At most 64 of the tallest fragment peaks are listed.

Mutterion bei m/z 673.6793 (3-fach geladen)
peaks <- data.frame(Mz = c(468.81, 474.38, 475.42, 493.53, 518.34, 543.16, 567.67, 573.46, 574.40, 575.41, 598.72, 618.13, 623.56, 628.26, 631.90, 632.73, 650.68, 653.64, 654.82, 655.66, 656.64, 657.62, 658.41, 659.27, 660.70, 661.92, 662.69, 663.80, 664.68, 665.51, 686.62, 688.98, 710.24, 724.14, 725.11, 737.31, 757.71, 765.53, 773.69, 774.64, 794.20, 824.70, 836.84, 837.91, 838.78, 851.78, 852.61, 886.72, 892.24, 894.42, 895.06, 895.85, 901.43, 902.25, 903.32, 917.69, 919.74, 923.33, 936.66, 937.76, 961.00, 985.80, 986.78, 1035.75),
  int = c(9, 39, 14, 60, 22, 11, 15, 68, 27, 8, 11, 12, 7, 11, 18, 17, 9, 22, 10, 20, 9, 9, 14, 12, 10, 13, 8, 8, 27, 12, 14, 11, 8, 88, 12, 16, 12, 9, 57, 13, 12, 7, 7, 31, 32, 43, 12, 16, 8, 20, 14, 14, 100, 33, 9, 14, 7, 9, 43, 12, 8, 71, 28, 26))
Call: AFVDDYIHTAEALVELGR
ID confidence: 99%
Elemental formula: C91H139N23O29 | Matched intensity: 44% | Backbone bonds with an ion: 11 of 17
Peaks accounted for: y16^2 (901.43) | b13^2 (724.14) | y5 (573.46) | b14^2 (773.69) | y15^2 (851.78) | y4 (474.38) | b15^2 (837.91) | y5 M+1 (574.40) | b11^2 (631.90) | y8 (886.72) | b10^2 (567.67) | y6 (686.62) | y4 M+1 (475.42) | y14^2 (794.20) | y7 (757.71) | y11^2 (598.72) | b17^2 (923.33) | y16-H2O^2 (892.24) | b7 (824.70)

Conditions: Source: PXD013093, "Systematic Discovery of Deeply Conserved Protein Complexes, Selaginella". Organism(s): Selaginella moellendorffii. Co-fractionation mass spectrometry of a native protein extract from the spike moss Selaginella moellendorffii to discover conserved protein complexes. One extract from green tissue was separated by size exclusion chromatography and by a triple-column ion exchange series, and each fraction was analysed by LC-MS/MS. Sample conditions: run type: fraction series; material: green tissue; extract: native protein extract, size exclusion chromatography; fraction: SEC fraction 20. Proteolysis was carried out with trypsin. Data were collected on Orbitrap Fusion Lumos. Low-resolution MS/MS; allow 0.5 m/z on fragment masses.